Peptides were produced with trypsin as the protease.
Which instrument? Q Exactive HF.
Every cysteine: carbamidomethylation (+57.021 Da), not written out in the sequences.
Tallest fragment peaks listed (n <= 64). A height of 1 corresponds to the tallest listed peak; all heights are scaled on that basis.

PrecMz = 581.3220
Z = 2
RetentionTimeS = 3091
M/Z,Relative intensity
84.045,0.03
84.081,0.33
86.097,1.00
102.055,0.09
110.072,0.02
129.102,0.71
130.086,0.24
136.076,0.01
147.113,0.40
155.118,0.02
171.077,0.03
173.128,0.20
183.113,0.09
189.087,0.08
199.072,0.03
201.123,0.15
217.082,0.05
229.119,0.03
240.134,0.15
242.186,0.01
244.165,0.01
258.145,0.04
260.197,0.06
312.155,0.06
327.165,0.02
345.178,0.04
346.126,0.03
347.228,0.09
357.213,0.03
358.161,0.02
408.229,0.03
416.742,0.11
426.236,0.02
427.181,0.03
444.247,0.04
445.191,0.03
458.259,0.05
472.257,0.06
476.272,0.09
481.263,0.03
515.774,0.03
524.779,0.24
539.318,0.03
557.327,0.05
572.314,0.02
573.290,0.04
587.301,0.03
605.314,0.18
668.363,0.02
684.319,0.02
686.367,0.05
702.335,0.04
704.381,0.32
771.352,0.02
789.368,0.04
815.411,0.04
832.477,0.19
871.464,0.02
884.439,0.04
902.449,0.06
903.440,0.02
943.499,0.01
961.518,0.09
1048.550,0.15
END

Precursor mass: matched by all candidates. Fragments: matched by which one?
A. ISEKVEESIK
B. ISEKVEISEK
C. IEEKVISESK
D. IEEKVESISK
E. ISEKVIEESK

Option A, ISEKVEESIK. The matched b and y ions number 18 for A, 14 for B, 3 for C, 5 for D and 12 for E.

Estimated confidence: high, 99%
Marked peaks: 147.11 = y1, 260.20 = y2, 347.23 = y3, 476.27 = y4, 605.31 = y5, 704.38 = y6, 832.48 = y7, 416.74 = y7^2+, 961.52 = y8, 481.26 = y8^2+, 1048.55 = y9, 524.78 = y9^2+, 201.12 = b2, 458.26 = b4, 557.33 = b5, 686.37 = b6, 815.41 = b7, 902.45 = b8, 129.10 = y1-H2O, 130.09 = y1-NH3, 242.19 = y2-H2O, 587.30 = y5-H2O, 408.23 = y7-NH3^2+, 472.26 = y8-H2O^2+, 515.77 = y9-H2O^2+, 183.11 = b2-H2O, 312.16 = b3-H2O, 539.32 = b5-H2O, 668.36 = b6-H2O, 884.44 = b8-H2O, 173.13 = a2, 572.31 = parent-H2O^2+, 189.09 = internal SE-CO, 199.07 = internal SE-H2O, 217.08 = internal SE, 229.12 = internal VE, 240.13 = internal EK-H2O, 258.15 = internal EK, 327.17 = internal SEK-H2O, 345.18 = internal SEK, 346.13 = internal EES, 357.21 = internal EKV, 358.16 = internal VEE, 444.25 = internal SEKV, 445.19 = internal VEES, 84.05 = imm(E-H2O), 84.08 = imm(K-NH3), 86.10 = imm(L/I), 102.06 = imm(E)